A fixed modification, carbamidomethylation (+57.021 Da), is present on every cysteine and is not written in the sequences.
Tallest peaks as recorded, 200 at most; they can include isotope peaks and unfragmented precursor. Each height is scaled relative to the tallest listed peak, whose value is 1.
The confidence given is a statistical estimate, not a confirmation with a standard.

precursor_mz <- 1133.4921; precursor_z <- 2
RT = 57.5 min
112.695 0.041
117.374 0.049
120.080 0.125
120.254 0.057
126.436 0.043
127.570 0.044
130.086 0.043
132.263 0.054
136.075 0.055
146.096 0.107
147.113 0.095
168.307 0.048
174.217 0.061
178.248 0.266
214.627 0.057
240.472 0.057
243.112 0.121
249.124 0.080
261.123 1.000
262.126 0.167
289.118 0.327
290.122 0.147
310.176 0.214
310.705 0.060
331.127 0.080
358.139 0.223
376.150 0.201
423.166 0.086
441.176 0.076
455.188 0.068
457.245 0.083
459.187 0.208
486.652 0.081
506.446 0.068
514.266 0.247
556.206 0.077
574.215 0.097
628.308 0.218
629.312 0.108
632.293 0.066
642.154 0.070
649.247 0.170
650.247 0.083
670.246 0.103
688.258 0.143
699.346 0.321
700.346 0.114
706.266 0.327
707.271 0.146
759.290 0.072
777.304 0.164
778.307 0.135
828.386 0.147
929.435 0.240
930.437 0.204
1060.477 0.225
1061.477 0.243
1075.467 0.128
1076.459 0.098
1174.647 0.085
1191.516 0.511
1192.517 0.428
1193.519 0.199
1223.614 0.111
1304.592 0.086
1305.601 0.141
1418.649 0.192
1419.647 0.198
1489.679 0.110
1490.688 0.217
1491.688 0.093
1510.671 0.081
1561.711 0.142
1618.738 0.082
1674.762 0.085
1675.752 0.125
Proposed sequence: [+26.0157]-DFSTDGGAANIMMTEANGFYK
Conf.: 85%
Other possibilities: something unlisted - 15%
Precursor error: -1.0 ppm | Bonds covered: 18 of 20 | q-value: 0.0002 | Residues whose order the peaks leave open: D1-F2, T4-D5
Marked peaks: 120.080 imm. F | 130.086 y1-NH3 | 136.075 imm. Y | 147.113 y1 | 261.123 a2 | 262.126 a2 M+1 | 289.118 b2 | 290.122 b2 M+1 | 310.176 y2 | 331.127 int. TDGG | 358.139 b3-H2O | 376.150 b3 | 457.245 y3 | 459.187 b4-H2O | 514.266 y4 | 574.215 b5-H2O | 628.308 y5 | 629.312 y5 M+1 | 649.247 b6 | 650.247 b6 M+1 | 688.258 b7-H2O | 699.346 y6 | 700.346 y6 M+1 | 706.266 b7 | 707.271 b7 M+1 | 759.290 b8-H2O | 777.304 b8 | 778.307 b8 M+1 | 828.386 y7 | 929.435 y8 | 930.437 y8 M+1 | 1060.477 y9 | 1061.477 y9 M+1 | 1075.467 b11 | 1191.516 y10 | 1192.517 y10 M+1 | 1193.519 y10 M+2 | 1304.592 y11 | 1418.649 y12 | 1419.647 y12 M+1 | 1489.679 y13 | 1674.762 y16 | 1675.752 y16 M+1

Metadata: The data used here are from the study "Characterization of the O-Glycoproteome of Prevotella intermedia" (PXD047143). The sample material stems from Prevotella intermedia ATCC 25611 = DSM 20706. Sample details: strain: ATCC 25611. Digestion protease: trypsin. Instrument of acquisition: Orbitrap Fusion Lumos.